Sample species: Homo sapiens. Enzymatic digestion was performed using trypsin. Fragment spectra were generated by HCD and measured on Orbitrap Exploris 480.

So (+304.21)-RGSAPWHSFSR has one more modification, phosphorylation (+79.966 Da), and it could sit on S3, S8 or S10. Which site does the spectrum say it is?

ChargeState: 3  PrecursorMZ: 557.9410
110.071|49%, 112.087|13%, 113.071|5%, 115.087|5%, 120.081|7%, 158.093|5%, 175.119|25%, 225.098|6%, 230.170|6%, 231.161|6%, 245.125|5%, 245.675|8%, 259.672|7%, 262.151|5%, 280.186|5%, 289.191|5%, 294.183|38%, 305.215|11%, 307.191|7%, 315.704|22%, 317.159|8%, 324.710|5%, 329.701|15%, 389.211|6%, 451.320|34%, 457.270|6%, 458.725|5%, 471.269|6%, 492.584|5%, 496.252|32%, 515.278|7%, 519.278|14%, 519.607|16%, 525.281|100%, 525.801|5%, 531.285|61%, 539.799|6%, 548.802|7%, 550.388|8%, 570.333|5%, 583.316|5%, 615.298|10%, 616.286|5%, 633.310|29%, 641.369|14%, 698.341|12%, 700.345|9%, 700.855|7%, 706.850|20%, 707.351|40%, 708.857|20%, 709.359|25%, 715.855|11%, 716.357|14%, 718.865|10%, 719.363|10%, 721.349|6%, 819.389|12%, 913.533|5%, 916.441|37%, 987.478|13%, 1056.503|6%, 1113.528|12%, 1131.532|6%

S3, not S8, is consistent with y4 at 496.252, y5 at 633.310 and y7 at 916.441. Localization to S3 is in line with y4 at 496.252, y5 at 633.310 and y7 at 916.441; localization to S10 is not. The modification is located at S3, i.e. (+304.21)-RGS(+79.97)APWHSFSR.

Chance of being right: 99%
Annotation:
m/z 525.281: p-H3PO4^3
m/z 110.071: immonium H
m/z 294.183: b3-H3PO4^2
m/z 916.441: y7
m/z 496.252: y4
m/z 633.310: y5
m/z 175.119: y1
m/z 329.701: b4-H3PO4^2
m/z 112.087: immonium R-NH3
m/z 987.478: y8
m/z 819.389: y6
m/z 1113.528: y10-H3PO4
m/z 305.215: whole tag
m/z 615.298: y5-H2O
m/z 317.159: y5^2
m/z 120.081: immonium F
m/z 259.672: b2^2
m/z 1056.503: y9-H3PO4
m/z 231.161: b1^2
m/z 471.269: b6-H3PO4^2
m/z 539.799: b7-H3PO4^2
m/z 225.098: internal HS
m/z 583.316: b8-H3PO4^2
m/z 158.093: y1-NH3
m/z 616.286: y5-NH3
m/z 458.725: y7^2
m/z 262.151: y2
m/z 245.125: y2-NH3